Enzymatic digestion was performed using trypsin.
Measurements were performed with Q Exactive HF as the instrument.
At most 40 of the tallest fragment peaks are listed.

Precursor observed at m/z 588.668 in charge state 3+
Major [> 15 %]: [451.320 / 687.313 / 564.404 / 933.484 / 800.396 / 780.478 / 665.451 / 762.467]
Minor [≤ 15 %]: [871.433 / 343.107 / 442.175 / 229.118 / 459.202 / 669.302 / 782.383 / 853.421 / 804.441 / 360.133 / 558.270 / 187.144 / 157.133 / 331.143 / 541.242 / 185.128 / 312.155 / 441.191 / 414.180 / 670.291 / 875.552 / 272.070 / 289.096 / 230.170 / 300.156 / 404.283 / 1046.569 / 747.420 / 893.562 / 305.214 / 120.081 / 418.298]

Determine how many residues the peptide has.
13 residues long.

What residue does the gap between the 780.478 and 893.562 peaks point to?
A gap of 113.084 fits leucine or isoleucine (L/I), residue mass 113.084.

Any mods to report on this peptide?
Yes, this peptide has carbamidomethylation on C2 and a TMTpro tag on K13.

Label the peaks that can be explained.
451.320: y1 +K[+304.2071]
564.404: y2 +I
665.451: y3 +T
780.478: y4 +D
893.562: y5 +L
289.096: b2 +QC[+57.0215]
360.133: b3 +A
459.202: b4 +V
558.270: b5 +V
687.313: b6 +E
800.396: b7 +L
871.433: b8 +A
762.467: y4-H2O
875.552: y5-H2O
272.070: b2-NH3
343.107: b3-NH3
441.191: b4-H2O
442.175: b4-NH3
541.242: b5-NH3
669.302: b6-H2O
670.291: b6-NH3
782.383: b7-H2O
853.421: b8-H2O
157.133: internal-LA-CO
185.128: internal-LA
229.118: internal-VE
300.156: internal-ALD
331.143: internal-C[+57.0215]AV
305.214: cleaved tag

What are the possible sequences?
QC[+57.0215]AVVELALDTIK[+304.2071]
Est. probability: 99%

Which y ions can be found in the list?
y1, y2, y3, y4 and y5.